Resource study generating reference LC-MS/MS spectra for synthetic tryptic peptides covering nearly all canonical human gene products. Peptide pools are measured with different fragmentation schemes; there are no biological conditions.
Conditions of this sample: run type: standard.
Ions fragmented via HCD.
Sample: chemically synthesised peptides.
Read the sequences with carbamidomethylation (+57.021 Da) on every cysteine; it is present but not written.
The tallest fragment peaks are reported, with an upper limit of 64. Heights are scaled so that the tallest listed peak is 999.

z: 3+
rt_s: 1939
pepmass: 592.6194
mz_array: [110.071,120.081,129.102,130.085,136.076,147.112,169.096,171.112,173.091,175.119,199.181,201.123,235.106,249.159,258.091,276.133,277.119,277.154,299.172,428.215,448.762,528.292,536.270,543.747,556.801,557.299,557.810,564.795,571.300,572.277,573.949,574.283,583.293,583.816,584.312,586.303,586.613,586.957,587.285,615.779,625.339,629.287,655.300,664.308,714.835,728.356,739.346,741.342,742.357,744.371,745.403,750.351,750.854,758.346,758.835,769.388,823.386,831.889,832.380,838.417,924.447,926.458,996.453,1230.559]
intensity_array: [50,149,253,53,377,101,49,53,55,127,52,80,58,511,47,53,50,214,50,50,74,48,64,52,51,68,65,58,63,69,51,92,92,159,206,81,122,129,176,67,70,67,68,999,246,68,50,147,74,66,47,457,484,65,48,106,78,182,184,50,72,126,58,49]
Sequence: LYATPSFQEECKFR 0.99
Modified residues: only the fixed ones | Precursor mass error: +0.9 ppm | Bond coverage: 9 of 13 | Neutral mass: 1774.836 Da
Peaks accounted for:
175.119,y1
739.346,y5
996.453,y7
572.277,y8(2+)
1230.559,y9
615.779,y9(2+)
664.308,y10(2+)
714.835,y11(2+)
750.351,y12(2+)
831.889,y13(2+)
277.154,b2
655.300,y10-18(2+)
741.342,y12-18(2+)
823.386,y13-17(2+)
528.292,b5-18
249.159,a2
586.613,precursor-18(3+)
173.091,int. AT
235.106,int. YA
276.133,int. FQ
120.081,imm. F
136.076,imm. Y
750.854,y12(2+) isotope